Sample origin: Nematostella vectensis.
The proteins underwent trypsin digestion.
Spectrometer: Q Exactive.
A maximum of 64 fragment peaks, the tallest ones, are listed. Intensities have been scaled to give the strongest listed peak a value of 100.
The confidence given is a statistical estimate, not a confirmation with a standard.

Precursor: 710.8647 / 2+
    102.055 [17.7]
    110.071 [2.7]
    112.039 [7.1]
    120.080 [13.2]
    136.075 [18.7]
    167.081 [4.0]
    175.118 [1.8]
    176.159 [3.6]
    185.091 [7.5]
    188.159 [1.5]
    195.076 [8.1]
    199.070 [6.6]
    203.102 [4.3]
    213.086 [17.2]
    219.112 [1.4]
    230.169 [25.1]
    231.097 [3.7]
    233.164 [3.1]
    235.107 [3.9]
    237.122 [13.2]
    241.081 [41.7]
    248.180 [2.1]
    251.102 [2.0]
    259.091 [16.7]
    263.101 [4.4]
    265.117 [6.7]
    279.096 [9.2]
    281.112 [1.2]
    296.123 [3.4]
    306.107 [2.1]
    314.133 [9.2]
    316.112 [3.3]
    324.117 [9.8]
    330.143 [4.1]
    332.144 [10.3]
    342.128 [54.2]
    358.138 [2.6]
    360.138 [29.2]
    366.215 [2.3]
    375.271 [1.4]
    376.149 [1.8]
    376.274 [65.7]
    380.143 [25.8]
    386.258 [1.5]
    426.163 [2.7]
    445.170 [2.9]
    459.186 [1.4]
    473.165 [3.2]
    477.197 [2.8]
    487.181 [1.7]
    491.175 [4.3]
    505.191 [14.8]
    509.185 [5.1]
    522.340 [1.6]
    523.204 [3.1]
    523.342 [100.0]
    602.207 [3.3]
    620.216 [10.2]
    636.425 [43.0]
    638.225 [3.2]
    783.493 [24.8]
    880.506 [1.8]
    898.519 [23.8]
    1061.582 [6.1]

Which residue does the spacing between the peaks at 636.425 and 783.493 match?
Difference 147.068, in line with phenylalanine (F) (residue mass 147.068).

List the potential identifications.
1. (+42.01)-SETYDFLFK(+229.16) (near certain)

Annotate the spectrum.
y2 = 523.342, y1 = 376.274, b3-H2O = 342.128, y3 = 636.425, b2-H2O = 241.081, b3 = 360.138, internal-TYD = 380.143, cleaved tag = 230.169, y4 = 783.493, y5 = 898.519, imm(Y) = 136.075, a1 = 102.055, b2 = 259.091, b4-H2O = 505.191, imm(F) = 120.080, internal-TY-CO = 237.122, a3 = 332.144, b5-H2O = 620.216, internal-YD = 279.096, internal-TY = 265.117, y6 = 1061.582, internal-ETYD = 509.185, internal-DF = 263.101, internal-DF-CO = 235.107, a2 = 231.097, b5 = 638.225, b4 = 523.204, internal-YDF = 426.163, internal-YD-CO = 251.102, y5-H2O = 880.506